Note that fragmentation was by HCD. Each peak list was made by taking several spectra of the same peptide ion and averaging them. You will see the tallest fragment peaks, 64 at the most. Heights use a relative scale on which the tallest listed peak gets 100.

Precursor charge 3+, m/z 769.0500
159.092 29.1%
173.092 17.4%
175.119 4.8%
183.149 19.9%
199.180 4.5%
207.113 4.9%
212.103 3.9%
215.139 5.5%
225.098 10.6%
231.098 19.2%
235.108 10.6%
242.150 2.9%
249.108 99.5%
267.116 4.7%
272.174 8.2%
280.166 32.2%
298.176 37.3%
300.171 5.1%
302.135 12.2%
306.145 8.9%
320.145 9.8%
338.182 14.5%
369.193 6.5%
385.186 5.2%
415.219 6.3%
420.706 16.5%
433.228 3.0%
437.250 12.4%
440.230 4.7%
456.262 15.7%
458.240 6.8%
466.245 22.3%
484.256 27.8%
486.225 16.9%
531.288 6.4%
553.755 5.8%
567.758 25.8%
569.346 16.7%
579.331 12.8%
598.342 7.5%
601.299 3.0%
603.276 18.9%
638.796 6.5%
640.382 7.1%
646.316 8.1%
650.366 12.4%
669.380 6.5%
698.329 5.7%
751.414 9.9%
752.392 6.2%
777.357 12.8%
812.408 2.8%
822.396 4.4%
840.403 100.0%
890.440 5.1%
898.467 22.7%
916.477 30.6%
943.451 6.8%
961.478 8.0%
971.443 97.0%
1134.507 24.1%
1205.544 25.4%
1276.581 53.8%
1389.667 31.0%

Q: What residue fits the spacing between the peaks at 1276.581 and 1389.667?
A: Spacing 113.086 -> leucine or isoleucine (L/I), residue mass 113.084.

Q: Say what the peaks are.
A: 249.108 (y2 +TE), 320.145 (y3 +A), 433.228 (y4 +L), 916.477 (y8), 225.098 (b2 +SH), 338.182 (b3 +L), 437.250 (b4 +V), 698.329 (b6 +TC(+57.02)), 385.186 (b7^2+ +A), 840.403 (b8 +A), 420.706 (b8^2+), 971.443 (b9 +M), 486.225 (b9^2+), 1134.507 (b10 +Y), 567.758 (b10^2+), 1205.544 (b11 +A), 603.276 (b11^2+), 1276.581 (b12 +A), 638.796 (b12^2+), 1389.667 (b13 +I), 231.098 (y2-H2O), 302.135 (y3-H2O), 415.219 (y4-H2O), 601.299 (y5-H2O), 898.467 (y8-H2O), 822.396 (b8-H2O), 812.408 (a8), 943.451 (a9), 173.092 (internal AT), 207.113 (internal YA-CO), 235.108 (internal YA), 272.174 (internal WL-CO), 280.166 (internal PLS-H2O), 298.176 (internal PLS), 300.171 (internal WL), 306.145 (internal YAA), 458.240 (internal SWLA), 484.256 (internal PLSW), 159.092 (W immonium)

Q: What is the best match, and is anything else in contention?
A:
- SHLVTC(+57.02)AAMYAAIPLSWLATE, probability 99%

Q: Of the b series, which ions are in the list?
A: b2, b3, b4, b6, b7, b8, b9, b10, b11, b12 and b13.